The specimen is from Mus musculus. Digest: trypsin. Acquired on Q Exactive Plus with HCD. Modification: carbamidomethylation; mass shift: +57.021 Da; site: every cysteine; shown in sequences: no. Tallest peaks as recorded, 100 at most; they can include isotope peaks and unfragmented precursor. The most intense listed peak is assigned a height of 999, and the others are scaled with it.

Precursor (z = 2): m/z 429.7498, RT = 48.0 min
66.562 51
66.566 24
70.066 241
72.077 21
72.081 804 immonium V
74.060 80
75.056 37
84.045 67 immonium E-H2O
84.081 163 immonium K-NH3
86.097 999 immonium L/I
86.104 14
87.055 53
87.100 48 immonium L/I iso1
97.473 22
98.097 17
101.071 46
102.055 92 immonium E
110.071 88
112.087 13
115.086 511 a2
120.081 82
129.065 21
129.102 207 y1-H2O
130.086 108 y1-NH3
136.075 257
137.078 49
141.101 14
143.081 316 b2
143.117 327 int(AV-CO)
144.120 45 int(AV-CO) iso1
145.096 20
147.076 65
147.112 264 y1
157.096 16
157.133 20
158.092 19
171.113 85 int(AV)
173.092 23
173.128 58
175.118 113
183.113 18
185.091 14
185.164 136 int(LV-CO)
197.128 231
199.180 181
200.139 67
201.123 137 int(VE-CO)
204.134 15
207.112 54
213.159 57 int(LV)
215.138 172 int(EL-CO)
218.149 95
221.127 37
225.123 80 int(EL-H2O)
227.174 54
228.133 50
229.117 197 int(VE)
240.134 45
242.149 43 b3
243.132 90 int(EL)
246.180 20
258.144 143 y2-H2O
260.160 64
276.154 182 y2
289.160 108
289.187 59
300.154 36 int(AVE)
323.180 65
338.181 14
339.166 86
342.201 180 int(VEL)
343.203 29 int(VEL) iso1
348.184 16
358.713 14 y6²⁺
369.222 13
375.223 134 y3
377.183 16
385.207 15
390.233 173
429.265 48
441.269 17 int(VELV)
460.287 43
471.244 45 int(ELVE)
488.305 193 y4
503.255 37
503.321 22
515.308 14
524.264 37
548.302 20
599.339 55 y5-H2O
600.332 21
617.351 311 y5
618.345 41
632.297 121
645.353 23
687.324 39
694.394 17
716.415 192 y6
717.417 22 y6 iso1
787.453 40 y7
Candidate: AAVELVEK
Match confidence: very strong, 99%
PTMs: none; Molecular formula: C38H67N9O13; Calculated mass: 857.4858 Da; Precursor mass error: -0.9 ppm; Intensity explained: 65%; From protein: Monofunctional C1-tetrahydrofolate synthase, mitochondrial (Mthfd1l, Q3V3R1); Location: 205-212; Precursor neutral mass: 857.485 Da; Residues the ladder does not order: none